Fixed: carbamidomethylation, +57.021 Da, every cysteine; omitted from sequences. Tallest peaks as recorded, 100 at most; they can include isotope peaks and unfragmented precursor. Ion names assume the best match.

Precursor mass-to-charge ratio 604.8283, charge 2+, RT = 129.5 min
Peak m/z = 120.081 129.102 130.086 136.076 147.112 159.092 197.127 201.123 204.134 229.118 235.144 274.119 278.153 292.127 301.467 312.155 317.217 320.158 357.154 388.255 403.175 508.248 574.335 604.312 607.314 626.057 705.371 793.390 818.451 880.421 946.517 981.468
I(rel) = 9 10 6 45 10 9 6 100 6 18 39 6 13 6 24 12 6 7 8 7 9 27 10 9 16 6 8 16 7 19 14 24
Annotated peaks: y1 +K (147.11); y2 +G (204.13); y3 +L (317.22); y4 +A (388.26); y5 +W (574.34); y6 +M (705.37); y7 +L (818.45); y9 +GA (946.52); b3 +VYG (320.16); y1-H2O (129.10); y1-NH3 (130.09); a2 (235.14); internal YGA (292.13); immonium Y (136.08); immonium W (159.09)
Rank 1: VYGALMWALGK [99%]
Elemental formula: C58H89N13O13S; Calculated monoisotopic mass: 1207.6424 Da; Cleavages seen: 9 of 10; Neutral mass: 1207.642 Da; Order not shown by the fragments: V1-Y2
Probable co-eluting peptide: DLTSWVTEMK (2+, m/z 605.30): b2 (229.12); y2 (278.15); y5 (607.31); y6 (793.39); y7 (880.42); y8 (981.47)

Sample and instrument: The sample is from Sus scrofa domesticus. Peptides were produced with trypsin as the protease. Mass spectrometer: Q Exactive HF. Fragmentation method: HCD.